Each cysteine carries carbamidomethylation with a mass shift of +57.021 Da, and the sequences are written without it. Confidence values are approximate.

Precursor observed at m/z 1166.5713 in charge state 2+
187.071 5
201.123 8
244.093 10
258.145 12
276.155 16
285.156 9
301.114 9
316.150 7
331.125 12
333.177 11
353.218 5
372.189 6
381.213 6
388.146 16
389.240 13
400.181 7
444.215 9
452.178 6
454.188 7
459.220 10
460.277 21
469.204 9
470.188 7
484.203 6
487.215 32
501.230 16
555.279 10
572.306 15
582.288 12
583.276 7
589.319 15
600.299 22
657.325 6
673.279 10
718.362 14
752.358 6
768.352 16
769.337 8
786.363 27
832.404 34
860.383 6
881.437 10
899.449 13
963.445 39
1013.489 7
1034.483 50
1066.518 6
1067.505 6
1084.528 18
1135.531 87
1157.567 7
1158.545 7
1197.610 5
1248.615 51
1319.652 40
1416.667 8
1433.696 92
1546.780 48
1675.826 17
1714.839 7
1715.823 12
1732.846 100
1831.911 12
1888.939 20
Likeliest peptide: ISDQGVGEINALTAMNEEAIEK
Estimated confidence: firm
Formula: C97H162N26O38S
Theoretical neutral mass: 2331.1264 Da
Share of listed intensity explained: 87%
Bond coverage: 19 of 21
From protein: RpoE-regulated lipoprotein (GPY51_03030, A0A6L9JGC6)
Species: Photorhabdus laumondii
Measured neutral mass: 2331.128 Da
What each peak is: {"y2": 276.155, "y3": 389.240, "y4": 460.277, "y5": 589.319, "y6": 718.362, "y7": 832.404, "y8": 963.445, "y9": 1034.483, "y10": 1135.531, "y11": 1248.615, "y12": 1319.652, "y13": 1433.696, "y14": 1546.780, "y15": 1675.826, "y16": 1732.846, "y17": 1831.911, "y18": 1888.939, "y20^2": 1066.518, "b2": 201.123, "b3": 316.150, "b5": 501.230, "b6": 600.299, "b7": 657.325, "b8": 786.363, "b9": 899.449, "b10": 1013.489, "b11": 1084.528, "b12": 1197.610, "y2-H2O": 258.145, "y13-NH3": 1416.667, "y16-H2O": 1714.839, "y16-NH3": 1715.823, "b5-NH3": 484.203, "b6-H2O": 582.288, "b6-NH3": 583.276, "b8-H2O": 768.352, "b8-NH3": 769.337, "b9-H2O": 881.437, "b11-NH3": 1067.505, "a6": 572.306, "parent-H2O^2": 1157.567, "GE internal": 187.071, "DQ internal": 244.093, "QGV internal": 285.156, "DQG internal": 301.114, "SDQ internal": 331.125, "SDQG internal": 388.146, "DQGV internal": 400.181}

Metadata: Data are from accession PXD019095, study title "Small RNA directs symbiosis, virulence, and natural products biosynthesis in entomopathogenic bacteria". Sample origin: Photorhabdus laumondii. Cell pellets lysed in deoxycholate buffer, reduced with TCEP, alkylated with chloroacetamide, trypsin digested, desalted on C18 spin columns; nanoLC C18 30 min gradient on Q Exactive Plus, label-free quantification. The protease used was trypsin.